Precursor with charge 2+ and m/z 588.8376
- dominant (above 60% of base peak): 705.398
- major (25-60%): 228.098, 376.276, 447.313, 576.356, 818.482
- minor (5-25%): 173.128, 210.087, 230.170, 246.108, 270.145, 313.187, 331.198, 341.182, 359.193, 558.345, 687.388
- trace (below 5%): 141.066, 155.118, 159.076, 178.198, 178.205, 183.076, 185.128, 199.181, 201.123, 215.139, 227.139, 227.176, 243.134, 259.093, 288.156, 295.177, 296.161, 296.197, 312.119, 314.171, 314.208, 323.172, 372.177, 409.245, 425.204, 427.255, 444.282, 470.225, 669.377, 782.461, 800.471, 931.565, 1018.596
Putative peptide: ASSLIEEAK[+229.1629] (99%)
PTMs: a TMT 6/10/11-plex tag on K9 | Chemical formula: C48[13C]4H90N11[15N]O18 | Bonds covered: 7 of 8 | From protein: Talin-1 (Tln1, P26039) | Residues: 1162-1170 | Organism: Mus musculus | Neutral mass: 1175.661 Da | Order not fixed by the main ion series: A1-S2
Labelled peaks: 376.276: y1 | 447.313: y2 | 576.356: y3 | 705.398: y4 | 818.482: y5 | 931.565: y6 | 1018.596: y7 | 159.076: b2 | 246.108: b3 | 359.193: b4 | 558.345: y3-H2O | 687.388: y4-H2O | 800.471: y5-H2O | 141.066: b2-H2O | 228.098: b3-H2O | 341.182: b4-H2O | 331.198: a4 | 173.128: internal SL-CO | 199.181: internal LI-CO | 201.123: internal SL | 215.139: internal IE-CO | 227.176: internal LI | 243.134: internal IE | 259.093: internal EE | 270.145: internal SSL-H2O | 288.156: internal SSL | 296.197: internal SLI-H2O | 314.208: internal SLI | 372.177: internal IEE | 230.170: intact tag

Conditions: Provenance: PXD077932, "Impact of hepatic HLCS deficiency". Material from Mus musculus was analysed. Experimental condition: run type: fraction series; material: liver; genotype: Hlcs floxed; time: 24 h fasted; tmt mix: eGFP-injected control and iCre-injected Hlcs liver knockout; fraction: 8. Digestion protease: trypsin. The instrument was Orbitrap Fusion Lumos, and the fragmentation method was HCD.